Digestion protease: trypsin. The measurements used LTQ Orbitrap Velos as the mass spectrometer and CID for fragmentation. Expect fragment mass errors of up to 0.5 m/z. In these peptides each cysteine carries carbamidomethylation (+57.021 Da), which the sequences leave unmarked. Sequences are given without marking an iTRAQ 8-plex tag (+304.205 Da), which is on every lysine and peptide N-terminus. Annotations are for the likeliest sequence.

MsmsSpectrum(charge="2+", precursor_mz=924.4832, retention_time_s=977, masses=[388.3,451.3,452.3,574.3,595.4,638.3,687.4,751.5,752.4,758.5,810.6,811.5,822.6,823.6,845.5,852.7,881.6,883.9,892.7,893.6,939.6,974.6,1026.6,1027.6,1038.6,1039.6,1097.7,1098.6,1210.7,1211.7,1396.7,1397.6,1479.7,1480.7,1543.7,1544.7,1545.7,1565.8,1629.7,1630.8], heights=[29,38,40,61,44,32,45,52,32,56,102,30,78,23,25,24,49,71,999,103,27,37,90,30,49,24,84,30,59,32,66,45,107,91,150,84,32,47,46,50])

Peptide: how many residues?
Residue count: 12.

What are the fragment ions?
451.3 is y1 +K; 595.4 is y3 +GS; 810.6 is y5 +SQ; 939.6 is y6 +E; 1026.6 is y7 +S; 1097.7 is y8 +A; 1210.7 is y9 +L; 1396.7 is y11 +GE; 452.3 is b1 +M[Oxidation]; 638.3 is b3 +GE; 751.5 is b4 +L; 822.6 is b5 +A; 1038.6 is b7 +SE; 752.4 is b4 isotope; 811.5 is y5 isotope; 823.6 is b5 isotope; 1027.6 is y7 isotope; 1039.6 is b7 isotope; 1098.6 is y8 isotope; 1211.7 is y9 isotope

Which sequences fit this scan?
M[Oxidation]GELASESQGSK, probability 0.99